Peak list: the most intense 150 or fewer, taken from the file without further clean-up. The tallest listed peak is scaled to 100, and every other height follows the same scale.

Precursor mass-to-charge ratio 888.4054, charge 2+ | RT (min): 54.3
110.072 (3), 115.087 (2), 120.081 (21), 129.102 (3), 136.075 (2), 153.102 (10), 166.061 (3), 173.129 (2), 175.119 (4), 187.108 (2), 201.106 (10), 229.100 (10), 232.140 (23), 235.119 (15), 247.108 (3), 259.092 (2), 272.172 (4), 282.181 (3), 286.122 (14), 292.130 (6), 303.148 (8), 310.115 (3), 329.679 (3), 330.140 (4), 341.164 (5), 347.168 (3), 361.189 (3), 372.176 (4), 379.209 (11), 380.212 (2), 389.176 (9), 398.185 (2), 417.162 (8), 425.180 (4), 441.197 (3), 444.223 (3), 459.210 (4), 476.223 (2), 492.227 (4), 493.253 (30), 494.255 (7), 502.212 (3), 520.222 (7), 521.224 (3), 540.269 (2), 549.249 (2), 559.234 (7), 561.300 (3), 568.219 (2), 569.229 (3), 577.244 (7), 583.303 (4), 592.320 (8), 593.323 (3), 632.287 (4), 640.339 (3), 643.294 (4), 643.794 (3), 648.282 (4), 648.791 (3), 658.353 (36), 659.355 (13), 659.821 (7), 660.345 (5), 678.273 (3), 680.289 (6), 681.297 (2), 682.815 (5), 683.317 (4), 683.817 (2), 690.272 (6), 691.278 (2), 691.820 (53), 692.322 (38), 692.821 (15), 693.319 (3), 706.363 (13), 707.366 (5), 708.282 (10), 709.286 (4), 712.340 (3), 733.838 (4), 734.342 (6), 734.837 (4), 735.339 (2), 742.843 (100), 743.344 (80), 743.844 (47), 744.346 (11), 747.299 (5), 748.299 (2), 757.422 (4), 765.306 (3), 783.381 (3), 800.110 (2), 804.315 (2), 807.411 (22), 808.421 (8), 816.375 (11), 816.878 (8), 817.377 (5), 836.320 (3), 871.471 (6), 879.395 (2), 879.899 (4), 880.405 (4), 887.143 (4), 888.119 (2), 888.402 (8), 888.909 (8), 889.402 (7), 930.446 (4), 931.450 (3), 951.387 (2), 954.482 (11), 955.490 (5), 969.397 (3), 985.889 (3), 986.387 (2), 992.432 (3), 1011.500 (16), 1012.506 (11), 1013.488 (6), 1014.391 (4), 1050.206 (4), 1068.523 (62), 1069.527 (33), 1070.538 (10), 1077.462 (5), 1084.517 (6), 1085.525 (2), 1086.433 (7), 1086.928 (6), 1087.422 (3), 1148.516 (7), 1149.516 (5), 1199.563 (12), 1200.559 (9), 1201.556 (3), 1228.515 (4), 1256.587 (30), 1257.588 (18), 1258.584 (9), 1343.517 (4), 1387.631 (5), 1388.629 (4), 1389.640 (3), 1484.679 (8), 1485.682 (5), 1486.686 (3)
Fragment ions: 175.119 y1, 232.140 y2, 379.209 y3, 493.253 y4, 592.320 y5, 706.363 y6, 807.411 y7, 954.482 y8, 1011.500 y9, 1068.523 y10, 1199.563 y11, 1256.587 y12, 1387.631 y13, 1484.679 y14, 742.843 y14^2, 816.375 y15^2, 292.130 b3, 520.222 b5, 577.244 b6, 708.282 b7, 765.306 b8, 969.397 b10, 476.223 y4-NH3, 733.838 y14-H2O^2, 502.212 b5-H2O, 559.234 b6-H2O, 690.272 b7-H2O, 747.299 b8-H2O, 804.315 b9-H2O, 951.387 b10-H2O, 492.227 a5, 549.249 a6, 680.289 a7, 879.395 precursor-H2O^2, 888.402 precursor^2, 201.106 internal PM-CO, 229.100 internal PM, 286.122 internal PMG, 361.189 internal VNF, 417.162 internal PMGM, 120.081 immonium F, 380.212 y3 M+1, 494.255 y4 M+1, 521.224 b5 M+1, 593.323 y5 M+1, 681.297 a7 M+1, 691.278 b7-H2O M+1, 707.366 y6 M+1, 709.286 b7 M+1, 734.342 y14-H2O^2 M+1, 734.837 y14-H2O^2 M+2, 735.339 y14-H2O^2 M+3, 743.344 y14^2 M+1, 743.844 y14^2 M+2, 744.346 y14^2 M+3, 748.299 b8-H2O M+1, 808.421 y7 M+1, 816.878 y15^2 M+1, 817.377 y15^2 M+2, 879.899 precursor-H2O^2 M+1, 880.405 precursor-H2O^2 M+2, 888.909 precursor^2 M+1, 955.490 y8 M+1, 1012.506 y9 M+1, 1069.527 y10 M+1, 1070.538 y10 M+2, 1200.559 y11 M+1, 1201.556 y11 M+2, 1257.588 y12 M+1, 1258.584 y12 M+2, 1388.629 y13 M+1, 1389.640 y13 M+2, 1485.682 y14 M+1, 1486.686 y14 M+2
Best match: SGFPMGMGGFTNVNFGR [0.99]
Molecular formula: C78H114N22O22S2
Mass error: +2.4 ppm
Bond coverage: 15 of 16
Protein match: DnaJ homolog subfamily B member 1 (DNAJB1, P25685)
Organism: Homo sapiens
Order not shown by the fragments: S1-G2

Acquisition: The sample was obtained from Homo sapiens. Fragmented using HCD.